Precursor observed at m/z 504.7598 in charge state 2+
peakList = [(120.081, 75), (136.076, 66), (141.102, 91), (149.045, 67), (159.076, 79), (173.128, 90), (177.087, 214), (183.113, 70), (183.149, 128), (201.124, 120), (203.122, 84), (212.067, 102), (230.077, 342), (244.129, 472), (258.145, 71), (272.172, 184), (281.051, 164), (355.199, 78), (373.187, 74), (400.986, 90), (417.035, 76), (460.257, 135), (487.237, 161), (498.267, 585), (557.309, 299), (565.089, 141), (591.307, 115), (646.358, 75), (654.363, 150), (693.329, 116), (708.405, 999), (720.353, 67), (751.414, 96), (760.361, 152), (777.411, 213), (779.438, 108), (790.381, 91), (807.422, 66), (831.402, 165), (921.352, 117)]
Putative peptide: DNAPIPEPR
ID confidence: very strong, 99%
Mods: none
Chemical formula: C43H69N13O15
Theoretical neutral mass: 1007.5036 Da
Precursor error: +1.4 ppm
Share of listed intensity explained: 35%
Backbone bonds with an ion: 4 of 8
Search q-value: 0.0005
Source protein: Cadherin-1 (CDH1, P12830)
Protein's organism: Homo sapiens
Measured neutral mass: 1007.505 Da
Residues whose order the peaks leave open: D1-N2, P4-I5, P6-E7, P8-R9
Identified fragments: b2-H2O (212.067), b2 (230.077), y2 (272.172), y4 (498.267), y6 (708.405), y7 (779.438)

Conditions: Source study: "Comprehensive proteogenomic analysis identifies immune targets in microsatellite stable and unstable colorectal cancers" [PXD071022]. The sample was sourced from Homo sapiens. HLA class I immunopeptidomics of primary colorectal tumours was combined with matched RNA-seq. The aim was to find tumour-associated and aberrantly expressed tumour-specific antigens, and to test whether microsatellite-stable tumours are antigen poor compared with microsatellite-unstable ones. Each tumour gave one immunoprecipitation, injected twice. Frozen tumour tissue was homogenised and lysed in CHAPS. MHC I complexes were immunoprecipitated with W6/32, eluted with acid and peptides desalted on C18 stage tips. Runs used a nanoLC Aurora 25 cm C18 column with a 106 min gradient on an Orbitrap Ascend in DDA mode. Enzyme field: none; sample not digested. MS/MS acquired on Orbitrap Ascend.